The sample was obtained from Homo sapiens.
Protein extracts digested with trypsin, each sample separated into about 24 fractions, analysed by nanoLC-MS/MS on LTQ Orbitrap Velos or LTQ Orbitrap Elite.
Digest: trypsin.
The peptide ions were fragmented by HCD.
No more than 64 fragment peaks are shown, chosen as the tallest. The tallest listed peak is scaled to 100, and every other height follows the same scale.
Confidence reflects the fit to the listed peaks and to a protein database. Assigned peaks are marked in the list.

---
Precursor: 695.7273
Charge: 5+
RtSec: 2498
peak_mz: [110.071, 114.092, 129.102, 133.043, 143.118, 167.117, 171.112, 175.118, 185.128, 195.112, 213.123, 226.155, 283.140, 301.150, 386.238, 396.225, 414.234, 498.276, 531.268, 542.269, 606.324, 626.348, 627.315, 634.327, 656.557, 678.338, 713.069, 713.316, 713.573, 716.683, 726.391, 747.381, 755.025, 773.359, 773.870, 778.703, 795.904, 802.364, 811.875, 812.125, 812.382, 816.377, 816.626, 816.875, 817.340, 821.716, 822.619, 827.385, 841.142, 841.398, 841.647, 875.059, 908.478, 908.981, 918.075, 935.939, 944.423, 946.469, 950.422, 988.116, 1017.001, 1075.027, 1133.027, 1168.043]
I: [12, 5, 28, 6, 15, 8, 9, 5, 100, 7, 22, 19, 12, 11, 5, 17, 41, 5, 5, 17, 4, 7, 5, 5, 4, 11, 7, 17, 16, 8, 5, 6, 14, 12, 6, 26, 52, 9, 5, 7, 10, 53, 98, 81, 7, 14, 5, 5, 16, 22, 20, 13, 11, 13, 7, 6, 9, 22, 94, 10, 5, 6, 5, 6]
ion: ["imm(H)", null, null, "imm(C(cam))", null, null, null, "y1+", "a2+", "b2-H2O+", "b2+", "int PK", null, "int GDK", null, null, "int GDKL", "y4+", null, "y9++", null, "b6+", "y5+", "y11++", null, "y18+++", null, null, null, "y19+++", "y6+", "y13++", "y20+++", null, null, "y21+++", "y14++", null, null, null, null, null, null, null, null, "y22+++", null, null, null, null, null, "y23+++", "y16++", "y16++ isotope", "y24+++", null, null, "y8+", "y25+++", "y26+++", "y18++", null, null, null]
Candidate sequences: {"(ac)-AVGDKLPEC(cam)EADDGC(cam)PKPPEIAHGYVEHSVR": "99%"}
Chemical formula: C148H228N42O51S2 | Calculated monoisotopic mass: 3473.5980 Da | Explained intensity: 52% | Backbone bonds with an ion: 20 of 30 | Species: Homo sapiens | Observed mass: 3473.600 Da | Residues the ladder does not order: A1-V2, G3-K5, G14-C15, P16-K17, P19-E20, I21-A22, G24-Y25, H28-V30